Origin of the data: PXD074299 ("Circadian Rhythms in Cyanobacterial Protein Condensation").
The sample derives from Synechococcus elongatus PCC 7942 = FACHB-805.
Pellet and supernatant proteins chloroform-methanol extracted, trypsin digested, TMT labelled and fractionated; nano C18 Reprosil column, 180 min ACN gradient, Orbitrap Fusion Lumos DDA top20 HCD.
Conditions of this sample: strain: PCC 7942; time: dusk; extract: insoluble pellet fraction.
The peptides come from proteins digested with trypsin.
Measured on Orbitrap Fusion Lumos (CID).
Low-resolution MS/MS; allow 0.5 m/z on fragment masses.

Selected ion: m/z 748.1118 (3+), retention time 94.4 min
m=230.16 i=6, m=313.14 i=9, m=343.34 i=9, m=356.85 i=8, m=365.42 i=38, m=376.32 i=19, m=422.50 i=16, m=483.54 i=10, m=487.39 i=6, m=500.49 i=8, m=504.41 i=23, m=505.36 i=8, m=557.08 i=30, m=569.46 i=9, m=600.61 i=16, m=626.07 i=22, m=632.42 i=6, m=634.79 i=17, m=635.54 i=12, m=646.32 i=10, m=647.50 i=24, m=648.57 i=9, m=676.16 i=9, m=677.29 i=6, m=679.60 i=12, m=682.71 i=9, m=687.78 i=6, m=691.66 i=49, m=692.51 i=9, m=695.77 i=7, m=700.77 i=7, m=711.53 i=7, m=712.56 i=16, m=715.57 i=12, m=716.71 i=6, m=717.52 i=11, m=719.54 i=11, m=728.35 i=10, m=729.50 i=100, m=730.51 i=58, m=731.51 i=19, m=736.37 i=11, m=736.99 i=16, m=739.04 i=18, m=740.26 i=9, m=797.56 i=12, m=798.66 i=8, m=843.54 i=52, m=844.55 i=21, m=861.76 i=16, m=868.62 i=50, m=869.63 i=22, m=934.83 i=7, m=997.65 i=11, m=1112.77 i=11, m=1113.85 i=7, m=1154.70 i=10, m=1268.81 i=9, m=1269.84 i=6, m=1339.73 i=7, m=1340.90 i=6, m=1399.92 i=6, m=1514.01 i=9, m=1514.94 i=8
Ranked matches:
#1 (+229.16)-LLILDAPFSSLNPQQK(+229.16) (confidence 99%)
Calculated monoisotopic mass: 2241.3138 Da; Share of listed intensity explained: 63%; Bonds covered: 12 of 15; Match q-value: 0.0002; Taxon: Synechococcus elongatus; Observed mass: 2241.314 Da
Fragment assignments: 376.32: y1, 504.41: y2, 632.42: y3, 729.50: y4, 365.42: y4²⁺, 843.54: y5, 422.50: y5²⁺, 687.78: y10²⁺, 343.34: b1, 569.46: b3, 797.56: b5, 868.62: b6, 483.54: b7²⁺, 1112.77: b8, 557.08: b8²⁺, 600.61: b9²⁺, 1399.92: b11, 700.77: b11²⁺, 1514.01: b12, 487.39: y2-NH3, 711.53: y4-H2O, 1268.81: b10-H2O, 691.66: b11-H2O²⁺, 505.36: y2 M+1, 730.51: y4 M+1, 798.66: b5 M+1, 844.55: y5 M+1, 869.63: b6 M+1, 1113.85: b8 M+1, 1269.84: b10-H2O M+1, 1514.94: b12 M+1